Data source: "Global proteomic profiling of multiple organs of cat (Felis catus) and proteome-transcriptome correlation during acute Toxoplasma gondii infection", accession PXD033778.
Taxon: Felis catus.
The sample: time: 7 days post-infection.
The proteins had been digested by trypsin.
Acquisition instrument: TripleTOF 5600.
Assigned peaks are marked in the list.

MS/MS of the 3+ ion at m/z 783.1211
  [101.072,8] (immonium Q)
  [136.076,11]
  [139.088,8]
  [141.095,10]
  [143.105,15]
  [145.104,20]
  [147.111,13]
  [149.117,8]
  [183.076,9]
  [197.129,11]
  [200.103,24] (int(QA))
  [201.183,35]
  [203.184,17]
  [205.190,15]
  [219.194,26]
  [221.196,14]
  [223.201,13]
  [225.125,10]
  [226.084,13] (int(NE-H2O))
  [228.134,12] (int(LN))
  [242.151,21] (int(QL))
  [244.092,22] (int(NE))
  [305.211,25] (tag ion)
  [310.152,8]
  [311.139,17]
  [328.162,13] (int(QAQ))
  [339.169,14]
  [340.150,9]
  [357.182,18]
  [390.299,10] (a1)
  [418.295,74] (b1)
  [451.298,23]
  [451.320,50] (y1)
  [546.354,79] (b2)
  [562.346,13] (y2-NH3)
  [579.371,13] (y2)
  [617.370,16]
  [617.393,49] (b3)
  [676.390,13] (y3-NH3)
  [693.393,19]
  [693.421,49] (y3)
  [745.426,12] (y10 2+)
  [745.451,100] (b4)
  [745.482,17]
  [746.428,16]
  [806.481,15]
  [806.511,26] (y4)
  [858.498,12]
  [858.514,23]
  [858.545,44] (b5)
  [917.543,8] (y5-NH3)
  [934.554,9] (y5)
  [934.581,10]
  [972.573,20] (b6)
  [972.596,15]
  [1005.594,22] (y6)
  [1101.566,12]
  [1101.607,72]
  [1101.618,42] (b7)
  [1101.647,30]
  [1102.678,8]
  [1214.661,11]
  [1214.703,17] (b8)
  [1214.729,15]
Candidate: (itraq8)-LQAQLNELQAQLNQK(itraq8)
Certainty: 99%
Formula: C88[13C]14H175N29[15N]2O31
Monoisotopic mass: 2346.3481 Da
Share of listed intensity explained: 56%
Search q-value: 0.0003
Protein match: Nuclear mitotic apparatus protein 1 N-terminal hook domain-containing protein (NUMA1, A0ABI8A9V2)
Species: Felis catus
Precursor neutral mass: 2346.341 Da